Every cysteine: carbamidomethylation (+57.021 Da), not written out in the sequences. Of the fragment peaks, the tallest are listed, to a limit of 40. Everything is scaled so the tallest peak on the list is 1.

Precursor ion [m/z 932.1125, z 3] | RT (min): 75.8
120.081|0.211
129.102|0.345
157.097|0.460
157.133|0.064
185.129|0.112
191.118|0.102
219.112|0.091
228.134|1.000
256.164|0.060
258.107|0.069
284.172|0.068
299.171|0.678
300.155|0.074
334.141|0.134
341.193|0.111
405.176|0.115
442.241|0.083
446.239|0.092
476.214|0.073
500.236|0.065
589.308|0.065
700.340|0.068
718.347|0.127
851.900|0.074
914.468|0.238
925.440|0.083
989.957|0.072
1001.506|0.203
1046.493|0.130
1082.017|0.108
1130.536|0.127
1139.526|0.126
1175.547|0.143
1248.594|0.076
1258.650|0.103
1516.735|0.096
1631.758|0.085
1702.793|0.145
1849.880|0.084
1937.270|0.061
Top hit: [Carbamyl]-LAAFADALEFADEEKESPVEFTGHK [99%]
Theoretical neutral mass: 2793.3134 Da
Precursor error: +0.8 ppm
Taxon: Homo sapiens
Order not fixed by the main ion series: P18-V19, H24-K25
Fragment annotation:
| m/z | ion |
|---|---|
| 284.172 | y2 |
| 341.193 | y3 |
| 442.241 | y4 |
| 589.308 | y5 |
| 718.347 | y6 |
| 914.468 | y8 |
| 1001.506 | y9 |
| 1130.536 | y10 |
| 1258.650 | y11 |
| 1516.735 | y13 |
| 1631.758 | y14 |
| 1702.793 | y15 |
| 851.900 | y15++ |
| 1849.880 | y16 |
| 925.440 | y16++ |
| 989.957 | y17++ |
| 1046.493 | y18++ |
| 1082.017 | y19++ |
| 1139.526 | y20++ |
| 1248.594 | y22++ |
| 157.097 | b1 |
| 228.134 | b2 |
| 299.171 | b3 |
| 446.239 | b4 |
| 700.340 | y6-H2O |
| 129.102 | a1 |
| 157.133 | internal AL-CO |
| 185.129 | internal AL |
| 191.118 | internal AF-CO |
| 219.112 | internal AF |
| 258.107 | internal ADA |
| 300.155 | internal DAL |
| 334.141 | internal FAD |
| 405.176 | internal AFAD |
| 120.081 | immonium F |

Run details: The biological material was derived from Homo sapiens. Sample conditions: clinical group: histologically normal; time: fetal; material: ovary; extract: basic reversed-phase peptide fractionation; method: basic reversed-phase fractionation, LTQ Orbitrap Elite; fraction: 24. The proteins were cleaved with trypsin. Fragmentation was done with HCD.